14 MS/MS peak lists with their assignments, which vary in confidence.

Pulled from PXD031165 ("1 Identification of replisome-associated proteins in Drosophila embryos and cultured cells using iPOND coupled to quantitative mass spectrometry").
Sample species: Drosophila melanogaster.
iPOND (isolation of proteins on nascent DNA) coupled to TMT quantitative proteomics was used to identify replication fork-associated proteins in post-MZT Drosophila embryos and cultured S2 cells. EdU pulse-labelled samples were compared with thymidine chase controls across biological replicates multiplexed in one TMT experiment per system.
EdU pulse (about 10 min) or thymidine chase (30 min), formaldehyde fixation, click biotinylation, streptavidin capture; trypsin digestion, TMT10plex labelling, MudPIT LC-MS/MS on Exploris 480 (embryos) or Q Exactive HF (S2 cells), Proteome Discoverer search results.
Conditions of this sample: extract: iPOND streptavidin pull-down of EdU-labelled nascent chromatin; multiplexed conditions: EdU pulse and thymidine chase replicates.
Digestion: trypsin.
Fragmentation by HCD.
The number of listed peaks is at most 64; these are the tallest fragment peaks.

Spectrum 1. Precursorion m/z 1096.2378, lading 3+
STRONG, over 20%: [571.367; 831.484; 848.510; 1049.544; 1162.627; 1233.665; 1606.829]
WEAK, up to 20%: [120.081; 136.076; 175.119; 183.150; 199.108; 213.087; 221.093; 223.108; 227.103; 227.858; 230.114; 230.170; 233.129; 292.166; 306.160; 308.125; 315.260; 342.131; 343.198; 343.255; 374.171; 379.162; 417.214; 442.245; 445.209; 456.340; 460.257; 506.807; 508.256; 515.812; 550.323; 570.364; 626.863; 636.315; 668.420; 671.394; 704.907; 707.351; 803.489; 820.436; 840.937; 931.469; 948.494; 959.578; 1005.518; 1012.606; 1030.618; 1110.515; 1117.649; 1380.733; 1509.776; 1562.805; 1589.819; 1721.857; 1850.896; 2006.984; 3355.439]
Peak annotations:
Imm-F	120.08
Imm-Y	136.08
y1	175.12
internal-PE-CO	199.11
internal-DP	213.09
internal-YG	221.09
internal-PE	227.10
internal-TQ	230.11
whole tag	230.17
y2	306.16
internal-SYG	308.13
internal-EDP	342.13
internal-ITQ	343.20
internal-PEF	374.17
internal-ASYG	379.16
internal-PEFA	445.21
b7-H2O^2+	506.81
y4	508.26
b7^2+	515.81
b8-H2O^2+	550.32
y5	636.32
y6	707.35
y7	820.44
b13^2+	840.94
y8-NH3	931.47
y8	948.49
b6	959.58
b7-H2O	1012.61
b7	1030.62
y9	1049.54
b8	1117.65
y10	1162.63
y11	1233.67
y12	1380.73
y13	1509.78
y14	1606.83
y15	1721.86
y16	1850.90
y18	2006.98
Best candidate: IIDPYK[TMT6plex]ASYGVEDPEFAITQLAQTTMR (very high, 99%)

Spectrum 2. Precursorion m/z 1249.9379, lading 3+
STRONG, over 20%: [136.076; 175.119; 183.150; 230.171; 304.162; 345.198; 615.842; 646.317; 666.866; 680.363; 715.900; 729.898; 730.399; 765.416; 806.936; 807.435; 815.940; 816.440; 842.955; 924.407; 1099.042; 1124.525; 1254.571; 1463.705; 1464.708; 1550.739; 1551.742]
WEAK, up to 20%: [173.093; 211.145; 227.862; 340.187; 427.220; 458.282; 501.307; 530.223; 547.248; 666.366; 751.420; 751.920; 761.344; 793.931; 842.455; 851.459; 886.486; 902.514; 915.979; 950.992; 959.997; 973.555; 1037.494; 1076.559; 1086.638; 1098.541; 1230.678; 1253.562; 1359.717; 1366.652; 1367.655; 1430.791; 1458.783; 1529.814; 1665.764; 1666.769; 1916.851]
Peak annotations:
Imm-Y	136.08
internal-AT	173.09
y1	175.12
internal-PL-CO	183.15
internal-PL	211.15
whole tag	230.17
y2	304.16
internal-PLE	340.19
b1	345.20
internal-SPLE	427.22
b2	458.28
b5^2+	501.31
y4-NH3	530.22
y4	547.25
b7^2+	615.84
y5	646.32
b8^2+	680.36
b9^2+	729.90
b9^2+ M+1	730.40
y6	761.34
b10^2+	765.42
b11-H2O^2+	806.94
b11-H2O^2+ M+1	807.44
b11^2+	815.94
b11^2+ M+1	816.44
b12-H2O^2+	842.46
b12-H2O^2+ M+1	842.96
b12^2+	851.46
b13^2+	915.98
y7	924.41
b14-NH3^2+	950.99
y8	1037.49
b16^2+	1098.54
b16^2+ M+1	1099.04
y9	1124.53
b7	1230.68
y10	1253.56
y10 M+1	1254.57
b8	1359.72
y11	1366.65
y11 M+1	1367.66
a9	1430.79
b9	1458.78
y12	1463.71
y12 M+1	1464.71
b10	1529.81
y13	1550.74
y13 M+1	1551.74
y14	1665.76
y14 M+1	1666.77
Best candidate: [TMT6plex]-DLGK[TMT6plex]ENDEVATAESYDSPLESLYDVNEER as its M+2 isotope (very high, 99%)

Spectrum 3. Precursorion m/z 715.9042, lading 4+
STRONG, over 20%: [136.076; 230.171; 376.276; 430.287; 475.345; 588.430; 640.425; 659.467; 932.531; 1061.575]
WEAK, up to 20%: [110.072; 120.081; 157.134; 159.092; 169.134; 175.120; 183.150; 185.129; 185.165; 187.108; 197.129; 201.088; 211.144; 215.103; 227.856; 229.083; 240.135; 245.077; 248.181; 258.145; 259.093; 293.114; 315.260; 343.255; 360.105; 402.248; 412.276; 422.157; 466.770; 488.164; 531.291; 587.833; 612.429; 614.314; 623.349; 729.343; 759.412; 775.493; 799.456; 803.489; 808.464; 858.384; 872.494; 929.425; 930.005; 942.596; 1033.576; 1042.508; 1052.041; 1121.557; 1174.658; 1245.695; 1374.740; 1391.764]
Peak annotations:
Imm-Y	136.08
internal-LA-CO	157.13
internal-PI-CO	183.15
internal-LA	185.13
internal-DV-CO	187.11
internal-AE	201.09
internal-PI	211.14
internal-DV	215.10
whole tag	230.17
internal-DE	245.08
internal-EE	259.09
internal-YE	293.11
internal-DED	360.11
y1	376.28
internal-YEE	422.16
y2	475.35
internal-QDED	488.16
y3	588.43
y9^2+	623.35
y4	659.47
b12-H2O^2+	799.46
b12^2+	808.46
b13^2+	872.49
b14^2+	930.01
b16^2+	1052.04
y9	1245.70
Best candidate: LSPIYEELAEK[TMT6plex]LQDEDVAIVK[TMT6plex] (high, 90%)

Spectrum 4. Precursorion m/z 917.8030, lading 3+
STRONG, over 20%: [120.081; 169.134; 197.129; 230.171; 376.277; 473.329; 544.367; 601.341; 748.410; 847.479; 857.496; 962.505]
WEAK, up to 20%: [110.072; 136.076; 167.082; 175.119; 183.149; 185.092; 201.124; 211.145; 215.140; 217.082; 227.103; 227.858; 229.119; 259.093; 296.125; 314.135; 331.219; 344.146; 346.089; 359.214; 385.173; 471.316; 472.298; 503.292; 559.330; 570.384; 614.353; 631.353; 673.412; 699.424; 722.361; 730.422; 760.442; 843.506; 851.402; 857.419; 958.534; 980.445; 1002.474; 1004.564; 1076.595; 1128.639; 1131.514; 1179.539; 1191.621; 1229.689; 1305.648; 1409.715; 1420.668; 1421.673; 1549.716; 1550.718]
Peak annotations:
Imm-F	120.08
internal-PS-H2O	167.08
internal-PV-CO	169.13
internal-PS	185.09
internal-PV	197.13
internal-DL-CO	201.12
internal-SE	217.08
internal-EP	227.10
internal-DL	229.12
whole tag	230.17
internal-PSE-H2O	296.13
internal-PSE	314.14
a1	331.22
internal-DLD	344.15
internal-DDD	346.09
b1	359.21
y1	376.28
internal-PSEA	385.17
b2	472.30
y2	473.33
y3	544.37
b3	601.34
y4	673.41
b4	748.41
y5	760.44
b5	847.48
y6	857.50
b6	962.51
y7	1004.56
b9	1305.65
b10	1420.67
b10 M+1	1421.67
b11	1549.72
b11 M+1	1550.72
Best candidate: [TMT6plex]-ELEFVDLDDDEPVFPSEAPK[TMT6plex] as its M+2 isotope (very high, 99%)

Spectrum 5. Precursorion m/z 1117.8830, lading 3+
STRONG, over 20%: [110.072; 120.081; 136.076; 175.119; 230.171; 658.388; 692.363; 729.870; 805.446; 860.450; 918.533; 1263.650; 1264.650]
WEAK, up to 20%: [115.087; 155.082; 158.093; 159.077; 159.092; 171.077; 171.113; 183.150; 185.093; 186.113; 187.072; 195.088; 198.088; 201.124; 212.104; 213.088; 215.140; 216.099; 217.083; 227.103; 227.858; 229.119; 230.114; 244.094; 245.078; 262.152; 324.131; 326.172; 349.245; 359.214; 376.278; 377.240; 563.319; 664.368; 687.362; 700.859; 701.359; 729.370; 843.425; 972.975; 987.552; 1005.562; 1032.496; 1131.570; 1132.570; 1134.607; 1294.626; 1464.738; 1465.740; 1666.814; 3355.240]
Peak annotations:
Imm-H	110.07
Imm-F	120.08
Imm-Y	136.08
y1-NH3	158.09
Imm-W	159.09
internal-GI	171.11
y1	175.12
internal-HG	195.09
internal-IS	201.12
internal-SE	217.08
internal-ID	229.12
whole tag	230.17
internal-EHG	324.13
a1	349.25
b1	377.24
b2	563.32
y5	658.39
a3	664.37
b3	692.36
b9^2+	700.86
b9^2+ M+1	701.36
b10^2+	729.37
b10^2+ M+1	729.87
b4	805.45
b12^2+	843.43
y7	860.45
b5	918.53
b15^2+	972.98
b6-H2O	987.55
b6	1005.56
y9	1032.50
y10	1131.57
y10 M+1	1132.57
b7	1134.61
b8	1263.65
b8 M+1	1264.65
y11	1294.63
y13	1464.74
y13 M+1	1465.74
Best candidate: [TMT6plex]-FWEIISEEHGIDSN[Deamidated]GIYVGDSDLQLER (moderate, 80%) / [TMT6plex]-FWEIISEEHGIDSNGIYVGDSDLQLER as its M+1 isotope (very low, 10%)

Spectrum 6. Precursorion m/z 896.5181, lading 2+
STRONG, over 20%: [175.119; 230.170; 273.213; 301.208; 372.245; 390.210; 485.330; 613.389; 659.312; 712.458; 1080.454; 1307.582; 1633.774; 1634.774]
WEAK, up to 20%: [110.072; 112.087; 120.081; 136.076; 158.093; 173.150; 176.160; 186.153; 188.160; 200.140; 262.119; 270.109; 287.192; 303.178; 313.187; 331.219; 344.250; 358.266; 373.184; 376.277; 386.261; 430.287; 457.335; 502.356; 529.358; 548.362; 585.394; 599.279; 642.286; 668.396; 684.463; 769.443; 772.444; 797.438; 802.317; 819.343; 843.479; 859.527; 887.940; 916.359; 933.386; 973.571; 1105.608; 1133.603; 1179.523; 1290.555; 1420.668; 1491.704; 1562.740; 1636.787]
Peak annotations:
whole tag	230.17
b1	331.22
y1-H2O	358.27
y1	376.28
b2	430.29
b3	529.36
y3	548.36
b5	772.44
b6	843.48
Best candidate: [TMT6plex]-TVVNEAATLDTAK[TMT6plex] as its M+1 isotope (moderate, 75%)

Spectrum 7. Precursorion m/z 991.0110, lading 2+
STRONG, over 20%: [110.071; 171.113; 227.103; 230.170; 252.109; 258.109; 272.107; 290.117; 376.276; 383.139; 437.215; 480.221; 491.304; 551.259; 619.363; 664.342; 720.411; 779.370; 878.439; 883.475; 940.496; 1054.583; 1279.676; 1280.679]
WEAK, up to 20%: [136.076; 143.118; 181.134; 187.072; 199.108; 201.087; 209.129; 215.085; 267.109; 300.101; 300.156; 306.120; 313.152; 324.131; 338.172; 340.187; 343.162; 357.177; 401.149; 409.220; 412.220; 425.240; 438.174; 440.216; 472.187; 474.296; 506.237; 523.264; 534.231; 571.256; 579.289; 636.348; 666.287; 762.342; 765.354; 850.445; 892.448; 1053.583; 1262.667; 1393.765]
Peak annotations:
Imm-Y	136.08
a2	143.12
b2	171.11
whole tag	230.17
internal-AEG	258.11
internal-GMT-H2O	272.11
internal-GMT	290.12
b3	300.16
internal-LPE	340.19
b4	357.18
y1	376.28
y2	491.30
b6-H2O	571.26
y3	619.36
y4	720.41
y5	883.48
y6	940.50
y7	1053.58
y9	1279.68
Best candidate: VAEGMTLPELGYTQDK[TMT6plex] (very high, 99%)

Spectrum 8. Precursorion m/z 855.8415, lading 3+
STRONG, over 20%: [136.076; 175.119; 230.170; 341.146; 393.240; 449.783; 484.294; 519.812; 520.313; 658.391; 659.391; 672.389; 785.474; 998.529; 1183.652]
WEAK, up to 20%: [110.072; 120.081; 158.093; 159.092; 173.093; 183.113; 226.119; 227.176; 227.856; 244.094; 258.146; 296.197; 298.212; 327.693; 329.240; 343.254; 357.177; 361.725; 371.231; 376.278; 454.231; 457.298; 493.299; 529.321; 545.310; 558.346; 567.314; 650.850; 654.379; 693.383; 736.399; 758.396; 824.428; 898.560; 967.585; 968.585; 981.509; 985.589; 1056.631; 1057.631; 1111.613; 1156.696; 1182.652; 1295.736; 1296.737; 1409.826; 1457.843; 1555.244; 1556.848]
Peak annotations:
y1-NH3	158.09
y1	175.12
whole tag	230.17
internal-SAV	258.15
internal-LIA	298.21
b1	329.24
internal-PQD	341.15
internal-QDL	357.18
internal-LSAV	371.23
internal-LPQD	454.23
b3	457.30
y4	545.31
b4	558.35
internal-PQDLL	567.31
b5-H2O	654.38
y5	658.39
y5 M+1	659.39
b5	672.39
b6	785.47
b7	898.56
b8-H2O	967.59
b8-H2O M+1	968.59
y8-NH3	981.51
b8	985.59
y8	998.53
b9	1056.63
b9 M+1	1057.63
y9	1111.61
y10	1182.65
y10 M+1	1183.65
y11	1295.74
y11 M+1	1296.74
Best candidate: [TMT6plex]-VAGTNLLSAVLIALPQDLLQER as its M+2 isotope (very high, 99%)

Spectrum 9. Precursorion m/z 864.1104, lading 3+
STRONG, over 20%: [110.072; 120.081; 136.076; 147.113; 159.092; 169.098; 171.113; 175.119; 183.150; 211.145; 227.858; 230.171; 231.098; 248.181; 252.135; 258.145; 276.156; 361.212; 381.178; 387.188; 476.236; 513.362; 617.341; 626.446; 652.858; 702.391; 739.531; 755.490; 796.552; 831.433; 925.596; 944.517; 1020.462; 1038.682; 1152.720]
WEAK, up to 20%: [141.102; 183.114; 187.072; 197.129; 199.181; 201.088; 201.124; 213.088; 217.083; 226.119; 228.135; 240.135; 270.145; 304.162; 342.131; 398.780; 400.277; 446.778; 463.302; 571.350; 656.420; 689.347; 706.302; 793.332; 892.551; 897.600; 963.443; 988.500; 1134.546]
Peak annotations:
y1	175.12
internal-IGG	228.14
whole tag	230.17
internal-GIS-H2O	240.14
internal-PAT-H2O	252.14
internal-GIS	258.15
internal-PAT	270.15
y2	304.16
b1	361.21
internal-ISGE	387.19
b3	571.35
b4	702.39
y6	706.30
y7	793.33
b5	831.43
b6	944.52
y9	963.44
y10	1020.46
Best candidate: [TMT6plex]-MPLMEIPATELIGGISGESEER as its M+2 isotope (very high, 99%)

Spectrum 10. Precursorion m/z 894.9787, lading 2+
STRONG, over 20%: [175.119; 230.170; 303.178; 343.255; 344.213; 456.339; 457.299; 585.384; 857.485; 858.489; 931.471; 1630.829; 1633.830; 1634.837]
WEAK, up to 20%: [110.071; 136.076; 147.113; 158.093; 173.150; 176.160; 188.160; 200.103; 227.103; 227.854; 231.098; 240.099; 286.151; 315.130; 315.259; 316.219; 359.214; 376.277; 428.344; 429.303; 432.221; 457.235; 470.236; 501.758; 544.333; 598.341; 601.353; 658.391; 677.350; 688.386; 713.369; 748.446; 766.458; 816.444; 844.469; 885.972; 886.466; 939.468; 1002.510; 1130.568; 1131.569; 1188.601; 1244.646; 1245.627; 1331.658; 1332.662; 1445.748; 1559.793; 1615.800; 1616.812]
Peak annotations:
y1-NH3	158.09
y1	175.12
whole tag	230.17
y2-NH3	286.15
y2	303.18
internal-QDA	315.13
a1	316.22
b1	344.21
a2	429.30
y3	432.22
b2	457.30
b3	544.33
b4	601.35
y5	658.39
b5	688.39
b6	816.44
y7	857.49
y7 M+1	858.49
precursor-NH3^2+	885.97
precursor-NH3^2+ M+1	886.47
b7	931.47
b8	1002.51
b9	1130.57
b9 M+1	1131.57
y12	1331.66
y12 M+1	1332.66
Best candidate: [TMT6plex]-NLSGSQDAQLIEQR as its M+1 isotope (very high, 99%)

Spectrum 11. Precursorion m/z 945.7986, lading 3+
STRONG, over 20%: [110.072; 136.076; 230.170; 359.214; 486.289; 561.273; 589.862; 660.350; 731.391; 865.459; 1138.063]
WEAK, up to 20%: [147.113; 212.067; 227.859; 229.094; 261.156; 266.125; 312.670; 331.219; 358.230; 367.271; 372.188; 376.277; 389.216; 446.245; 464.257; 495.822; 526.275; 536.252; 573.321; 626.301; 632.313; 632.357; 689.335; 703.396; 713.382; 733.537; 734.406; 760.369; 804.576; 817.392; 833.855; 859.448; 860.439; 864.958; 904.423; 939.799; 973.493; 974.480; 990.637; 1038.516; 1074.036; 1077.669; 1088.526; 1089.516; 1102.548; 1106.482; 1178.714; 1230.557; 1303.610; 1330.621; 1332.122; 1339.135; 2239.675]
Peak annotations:
whole tag	230.17
a1	331.22
b1	359.21
y2^2+	367.27
y1	376.28
b2	446.25
y5^2+	495.82
b3	561.27
y7^2+	589.86
b4	632.31
b5	689.34
y2	733.54
y10^2+	734.41
b6	760.37
y3	804.58
b7	817.39
y13^2+	864.96
y13^2+ M+1	865.46
b8	904.42
y5	990.64
y6	1077.67
b10	1106.48
y7	1178.71
Best candidate: [TMT6plex]-ESN[Deamidated]AGAGSSDSSSSSDTSGEAK[TMT6plex]K[TMT6plex] as its M+1 isotope (high, 90%)

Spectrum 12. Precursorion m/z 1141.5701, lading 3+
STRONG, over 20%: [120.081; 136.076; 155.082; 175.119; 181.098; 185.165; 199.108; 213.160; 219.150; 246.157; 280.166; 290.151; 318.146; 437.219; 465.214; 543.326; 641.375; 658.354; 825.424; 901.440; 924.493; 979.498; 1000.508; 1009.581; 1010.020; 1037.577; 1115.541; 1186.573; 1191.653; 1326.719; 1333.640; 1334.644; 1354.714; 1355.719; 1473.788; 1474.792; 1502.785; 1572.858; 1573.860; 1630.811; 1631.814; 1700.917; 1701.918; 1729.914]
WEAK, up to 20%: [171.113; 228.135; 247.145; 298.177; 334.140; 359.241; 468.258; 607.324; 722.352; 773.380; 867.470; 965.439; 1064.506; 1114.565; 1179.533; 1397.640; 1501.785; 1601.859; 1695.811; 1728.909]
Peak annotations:
Imm-F	120.08
Imm-Y	136.08
y1	175.12
a2	185.17
b2	213.16
internal-VAG	228.14
y2	246.16
internal-PTV-H2O	280.17
internal-PTV	298.18
internal-PGY	318.15
internal-FAD	334.14
y3	359.24
internal-PGYF	465.21
y5-CH4SO	543.33
y5	607.32
b7	641.38
y6-CH4SO	658.35
y6	722.35
y7-CH4SO	773.38
b9	867.47
y8-CH4SO	901.44
b10	924.49
y8	965.44
y9-CH4SO	1000.51
a11	1009.58
b11	1037.58
y9	1064.51
y10-CH4SO	1115.54
y10	1179.53
y11-CH4SO	1186.57
b13	1191.65
a14	1326.72
y12-CH4SO	1333.64
y24-NH3^2+	1334.64
b14	1354.71
b14 M+1	1355.72
y12	1397.64
a15	1473.79
a15 M+1	1474.79
b15	1501.79
b15 M+1	1502.79
y15-CH4SO	1630.81
y15-CH4SO M+1	1631.81
a17	1700.92
a17 M+1	1701.92
b17	1728.91
b17 M+1	1729.91
Best candidate: LVAGGSRPEGLPGYFVQPTVFADVQDDM[Oxidation]TIAR (very high, 99%)

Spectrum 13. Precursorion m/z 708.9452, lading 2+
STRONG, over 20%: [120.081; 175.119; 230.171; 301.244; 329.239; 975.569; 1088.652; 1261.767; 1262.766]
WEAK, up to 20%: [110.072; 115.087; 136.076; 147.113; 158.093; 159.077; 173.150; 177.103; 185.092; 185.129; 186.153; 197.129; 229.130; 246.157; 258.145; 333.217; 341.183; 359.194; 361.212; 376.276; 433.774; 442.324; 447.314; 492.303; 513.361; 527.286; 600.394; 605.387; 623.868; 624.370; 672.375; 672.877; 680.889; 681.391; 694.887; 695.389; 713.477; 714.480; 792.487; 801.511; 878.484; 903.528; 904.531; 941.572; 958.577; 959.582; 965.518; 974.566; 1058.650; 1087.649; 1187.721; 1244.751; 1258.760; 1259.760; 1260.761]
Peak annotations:
y1-NH3	158.09
y1	175.12
y2-NH3	229.13
whole tag	230.17
y2	246.16
internal-TGV	258.15
a1	301.24
b1	329.24
internal-ASLS	359.19
b2	442.32
b3	513.36
b4	600.39
b5	713.48
b5 M+1	714.48
y9	903.53
y9 M+1	904.53
b8	958.58
b8 M+1	959.58
y10	974.57
y10 M+1	975.57
y11	1087.65
y11 M+1	1088.65
Best candidate: [TMT6plex]-VLASLSTGVIAR as its M+1 isotope (very high, 99%)

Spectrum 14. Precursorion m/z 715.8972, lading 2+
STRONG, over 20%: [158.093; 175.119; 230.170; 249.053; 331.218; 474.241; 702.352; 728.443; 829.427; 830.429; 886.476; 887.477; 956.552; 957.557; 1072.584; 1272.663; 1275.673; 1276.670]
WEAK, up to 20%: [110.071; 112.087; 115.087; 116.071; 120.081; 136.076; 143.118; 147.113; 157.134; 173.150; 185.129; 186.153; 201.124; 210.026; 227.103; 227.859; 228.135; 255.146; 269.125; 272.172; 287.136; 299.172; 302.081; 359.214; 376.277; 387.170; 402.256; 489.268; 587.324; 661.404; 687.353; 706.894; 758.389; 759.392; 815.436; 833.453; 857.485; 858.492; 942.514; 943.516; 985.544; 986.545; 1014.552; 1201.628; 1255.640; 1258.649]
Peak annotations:
Imm-R-NH3	112.09
y1-NH3	158.09
y1	175.12
whole tag	230.17
internal-AVQ	299.17
a1	331.22
b1	359.21
b2	474.24
b3	587.32
b4	702.35
y7	728.44
b5	815.44
b6	886.48
b6 M+1	887.48
y9	956.55
y9 M+1	957.56
b7	985.54
b7 M+1	986.55
Best candidate: [TMT6plex]-EDIDIAVQAAR as its M+1 isotope (very high, 99%)